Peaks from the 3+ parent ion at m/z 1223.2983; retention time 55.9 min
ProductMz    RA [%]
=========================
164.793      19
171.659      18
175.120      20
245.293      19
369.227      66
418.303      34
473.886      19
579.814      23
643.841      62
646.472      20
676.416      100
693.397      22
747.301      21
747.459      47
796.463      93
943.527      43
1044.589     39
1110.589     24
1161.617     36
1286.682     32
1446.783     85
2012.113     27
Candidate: (+304.21)-LSYGAFTNQIFASTSTDLPTSPTSEAPPLPPR
Probability: 90%
Competing matches: none found
Modifications: a TMTpro tag on the N-terminus | Elemental formula: C159[13C]7H256N38[15N]2O53 | Theoretical neutral mass: 3666.8742 Da | Mass error: -0.3 ppm | Cleavages seen: 11 of 31 | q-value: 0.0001 | Protein: Arf-GAP with SH3 domain, ANK repeat and PH domain-containing protein 1 (Asap1, Q9QWY8) | Location: 780-811 | Taxon: Mus musculus
Assignments:
175.120,y1
369.227,y3
418.303,b1
676.416,y6
747.459,y7
796.463,b5
943.527,b6
1044.589,b7
1161.617,y11
1286.682,b9
1446.783,y14

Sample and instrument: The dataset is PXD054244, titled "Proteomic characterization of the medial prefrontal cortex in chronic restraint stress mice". The sample is from Mus musculus. Chronic restraint stress was used to model depression in mice, and proteins of the medial prefrontal cortex were compared between stressed and control mice by TMT-labelled quantitative proteomics. Differential proteins were analysed for functional enrichment, pointing to synaptic function, autophagy and Wnt2b/beta-catenin signalling. Enzyme: trypsin. The data come from Orbitrap Fusion Lumos.